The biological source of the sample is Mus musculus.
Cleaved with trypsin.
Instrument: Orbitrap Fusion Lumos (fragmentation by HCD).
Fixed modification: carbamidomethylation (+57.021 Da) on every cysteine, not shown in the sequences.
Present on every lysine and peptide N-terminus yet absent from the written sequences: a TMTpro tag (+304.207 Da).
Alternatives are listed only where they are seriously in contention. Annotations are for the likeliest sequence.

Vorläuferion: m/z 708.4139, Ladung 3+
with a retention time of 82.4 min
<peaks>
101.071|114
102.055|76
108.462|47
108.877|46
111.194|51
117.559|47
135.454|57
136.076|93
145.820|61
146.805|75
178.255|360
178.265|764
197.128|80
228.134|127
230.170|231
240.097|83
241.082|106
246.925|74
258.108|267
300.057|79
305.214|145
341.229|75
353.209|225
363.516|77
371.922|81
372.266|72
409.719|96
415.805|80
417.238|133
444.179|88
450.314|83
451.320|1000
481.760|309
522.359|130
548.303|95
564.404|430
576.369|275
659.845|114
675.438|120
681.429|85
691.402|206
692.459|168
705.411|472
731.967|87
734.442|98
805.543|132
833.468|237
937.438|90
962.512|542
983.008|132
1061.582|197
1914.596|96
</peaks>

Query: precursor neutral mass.
First m/z − 1.00728, then × 3: 2122.220 Da.

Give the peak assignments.
y1 +K 451.320
y2 +L 564.404
y3 +Q 692.459
y4 +L 805.543
b3 +GTL 576.369
b4 +E 705.411
b5 +Q 833.468
b6 +E 962.512
b7 +V 1061.582
y3-NH3 675.438
imm. Q 101.071
imm. E 102.055
tag ion 305.214

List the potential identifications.
GTLEQEVQELQLK
How sure: 0.99

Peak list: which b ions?
b3, b4, b5, b6 and b7.